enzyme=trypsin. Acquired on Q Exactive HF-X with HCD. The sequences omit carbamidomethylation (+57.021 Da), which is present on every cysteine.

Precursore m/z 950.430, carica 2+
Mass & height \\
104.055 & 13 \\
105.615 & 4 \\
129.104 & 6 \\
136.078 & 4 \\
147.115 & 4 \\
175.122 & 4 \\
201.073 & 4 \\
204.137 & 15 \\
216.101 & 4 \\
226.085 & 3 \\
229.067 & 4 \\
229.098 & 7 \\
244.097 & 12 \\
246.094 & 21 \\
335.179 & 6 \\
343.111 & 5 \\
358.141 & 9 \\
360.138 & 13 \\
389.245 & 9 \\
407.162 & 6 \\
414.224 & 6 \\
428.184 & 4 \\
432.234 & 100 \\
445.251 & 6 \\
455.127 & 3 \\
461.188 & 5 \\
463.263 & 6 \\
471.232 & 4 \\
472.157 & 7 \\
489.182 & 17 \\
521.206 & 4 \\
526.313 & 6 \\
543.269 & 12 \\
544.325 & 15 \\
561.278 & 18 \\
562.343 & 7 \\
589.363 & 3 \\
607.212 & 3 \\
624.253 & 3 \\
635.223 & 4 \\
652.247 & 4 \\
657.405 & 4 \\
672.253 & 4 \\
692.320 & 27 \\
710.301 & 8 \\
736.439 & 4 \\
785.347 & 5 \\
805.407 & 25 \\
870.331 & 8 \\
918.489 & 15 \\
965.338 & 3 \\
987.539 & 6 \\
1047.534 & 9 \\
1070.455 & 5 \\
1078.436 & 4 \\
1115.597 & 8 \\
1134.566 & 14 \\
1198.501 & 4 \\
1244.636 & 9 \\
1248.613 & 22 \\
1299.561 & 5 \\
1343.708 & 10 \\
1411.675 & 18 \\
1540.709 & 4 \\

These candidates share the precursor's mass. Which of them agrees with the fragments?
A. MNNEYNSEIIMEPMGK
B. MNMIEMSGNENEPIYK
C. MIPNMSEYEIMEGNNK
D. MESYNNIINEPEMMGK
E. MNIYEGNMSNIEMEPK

A. Matching the b and y ions to the spectrum gives 17 for A, 2 for B, 1 for C, 4 for D and 2 for E.

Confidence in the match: 99%
Ions assigned: 104.055 (immonium M), 129.104 (y1-H2O), 136.078 (immonium Y), 147.115 (y1), 204.137 (y2), 216.101 (internal-NE-CO), 226.085 (internal-NE-H2O), 229.067 (b2-NH3), 244.097 (internal-NE), 246.094 (b2), 335.179 (y3), 343.111 (b3-NH3), 358.141 (internal-NNE), 360.138 (b3), 407.162 (internal-NEY), 414.224 (y4-H2O), 432.234 (y4), 461.188 (a4), 471.232 (internal-IMEP), 472.157 (b4-NH3), 489.182 (b4), 521.206 (internal-NNEY), 543.269 (y5-H2O), 561.278 (y5), 624.253 (a5), 635.223 (b5-NH3), 652.247 (b5), 692.320 (y6), 805.407 (y7), 918.489 (y8), 965.338 (b8-NH3), 1047.534 (y9), 1078.436 (b9-NH3), 1134.566 (y10), 1248.613 (y11), 1411.675 (y12), 1540.709 (y13)
Probable co-eluting peptide: EVLM(+15.99)LTQTVCPYCDR, charge 2, m/z 950.95; its peaks: 175.122 (y1), 710.301 (y5), 870.331 (y6), 1070.455 (y8), 1299.561 (y10)